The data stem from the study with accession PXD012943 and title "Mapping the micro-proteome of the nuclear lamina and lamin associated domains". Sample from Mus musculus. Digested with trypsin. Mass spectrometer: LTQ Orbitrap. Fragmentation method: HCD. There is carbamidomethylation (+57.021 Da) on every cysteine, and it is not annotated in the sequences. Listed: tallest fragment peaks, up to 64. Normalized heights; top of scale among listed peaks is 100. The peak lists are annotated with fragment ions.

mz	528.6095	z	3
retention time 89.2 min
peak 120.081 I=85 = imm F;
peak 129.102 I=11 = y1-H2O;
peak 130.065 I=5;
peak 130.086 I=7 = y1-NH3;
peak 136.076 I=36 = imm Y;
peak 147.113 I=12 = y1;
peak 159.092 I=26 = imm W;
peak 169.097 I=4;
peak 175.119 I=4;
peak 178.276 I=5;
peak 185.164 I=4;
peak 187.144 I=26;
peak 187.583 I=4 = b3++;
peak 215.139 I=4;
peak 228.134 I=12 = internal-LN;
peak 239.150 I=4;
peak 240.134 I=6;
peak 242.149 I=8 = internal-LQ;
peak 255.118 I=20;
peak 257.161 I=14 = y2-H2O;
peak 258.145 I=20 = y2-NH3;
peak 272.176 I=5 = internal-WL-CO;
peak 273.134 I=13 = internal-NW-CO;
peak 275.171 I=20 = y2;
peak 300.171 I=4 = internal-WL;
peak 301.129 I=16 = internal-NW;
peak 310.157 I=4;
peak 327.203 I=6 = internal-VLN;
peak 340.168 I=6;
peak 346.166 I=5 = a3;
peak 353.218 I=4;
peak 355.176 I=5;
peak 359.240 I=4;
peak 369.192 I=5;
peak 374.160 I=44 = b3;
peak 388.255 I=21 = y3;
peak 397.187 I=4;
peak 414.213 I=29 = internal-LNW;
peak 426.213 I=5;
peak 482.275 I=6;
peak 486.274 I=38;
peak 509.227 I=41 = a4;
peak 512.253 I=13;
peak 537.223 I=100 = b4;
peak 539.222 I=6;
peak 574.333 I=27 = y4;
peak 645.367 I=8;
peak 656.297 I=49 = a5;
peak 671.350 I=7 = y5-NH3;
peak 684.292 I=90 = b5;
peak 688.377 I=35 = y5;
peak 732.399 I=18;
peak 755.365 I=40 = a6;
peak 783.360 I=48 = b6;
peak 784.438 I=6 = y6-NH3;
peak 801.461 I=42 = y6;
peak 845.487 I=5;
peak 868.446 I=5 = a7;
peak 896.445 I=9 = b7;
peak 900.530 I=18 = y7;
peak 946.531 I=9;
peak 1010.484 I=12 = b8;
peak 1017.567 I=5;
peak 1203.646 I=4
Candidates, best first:
1. RGCYFVLNWLQK	confident, 99%
Modifications: only the fixed ones | Matched intensity: 80% | Bond coverage: 9 of 11 | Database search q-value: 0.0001 | Protein: Ribosomal biogenesis protein LAS1L (Las1l, A2BE28) | Location: 156-167 | Species: Mus musculus | Order not shown by the fragments: R1-C3